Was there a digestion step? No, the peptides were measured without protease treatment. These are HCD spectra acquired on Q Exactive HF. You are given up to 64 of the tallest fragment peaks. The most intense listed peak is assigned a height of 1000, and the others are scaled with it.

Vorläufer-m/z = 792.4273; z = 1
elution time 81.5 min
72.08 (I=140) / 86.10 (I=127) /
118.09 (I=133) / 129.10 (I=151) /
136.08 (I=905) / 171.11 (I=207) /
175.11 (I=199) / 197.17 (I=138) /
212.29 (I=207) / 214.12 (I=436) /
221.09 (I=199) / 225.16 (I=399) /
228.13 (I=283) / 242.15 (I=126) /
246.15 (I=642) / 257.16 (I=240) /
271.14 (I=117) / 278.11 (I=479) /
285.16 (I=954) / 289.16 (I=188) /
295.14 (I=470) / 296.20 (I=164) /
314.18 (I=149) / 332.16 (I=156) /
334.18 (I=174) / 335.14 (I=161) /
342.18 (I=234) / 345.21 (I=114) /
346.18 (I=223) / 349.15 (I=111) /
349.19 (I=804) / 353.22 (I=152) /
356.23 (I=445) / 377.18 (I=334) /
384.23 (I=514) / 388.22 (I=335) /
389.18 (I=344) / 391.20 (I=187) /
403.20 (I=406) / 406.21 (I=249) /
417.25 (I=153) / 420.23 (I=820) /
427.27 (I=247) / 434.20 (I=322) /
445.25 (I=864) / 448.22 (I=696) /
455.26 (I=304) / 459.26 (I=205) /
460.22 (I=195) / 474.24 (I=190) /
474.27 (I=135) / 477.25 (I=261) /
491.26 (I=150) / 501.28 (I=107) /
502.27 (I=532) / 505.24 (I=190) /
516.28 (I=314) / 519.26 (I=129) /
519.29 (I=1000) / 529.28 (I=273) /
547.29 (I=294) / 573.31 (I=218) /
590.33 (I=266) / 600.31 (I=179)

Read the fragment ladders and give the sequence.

The precursor sits at m/z 792.4273 with charge 1+, so the neutral mass is 791.420 Da.

From a start of water plus a proton (19.018), the y ions read from the C-terminal end:
y1 118.09: +99.07 = V
y2 175.11: +57.02 = G
y3 246.15: +71.04 = A
y4 345.21: +99.06 = V
y 459.26: +114.05 = tentatively N, or G + G
MH+ minus the last y ion: 333.17 = possibly F + W (order not shown)

Series: b; read from: N-terminus; start: a proton (1.007):
b2 171.11: +170.10 = possibly A + V, or G + L/I (order not shown)
b3 334.18: +163.07 = Y
b4 391.20: +57.02 = G
b5 448.22: +57.02 = G
b6 547.29: +99.07 = V
Spacing between the final b ion and MH+ minus water: 227.13 = possibly A + R, or L/I + N, or Q + V (order not shown)

Putting the steps together: [gap 170.10]YGGVAGV. This is not a full sequence.

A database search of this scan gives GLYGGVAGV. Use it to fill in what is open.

GL weighs 170.106, for the gap of 170.10.
Peptide mass: 791.418 Da (calculated).

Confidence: 99%
Identified fragments:
- 519.29: a6
- 285.16: int GGVA
- 136.08: imm(Y)
- 420.23: a5
- 448.22: b5
- 246.15: y3
- 278.11: int YGG
- 214.12: int GGV
- 377.18: int YGGV
- 547.29: b6
- 228.13: y3-18
- 529.28: b6-18
- 171.11: b2
- 459.26: y6
- 175.11: y2
- 391.20: b4
- 600.31: b7-18
- 334.18: b3
- 72.08: imm(V)
- 118.09: y1
- 86.10: imm(L/I)
- 345.21: y4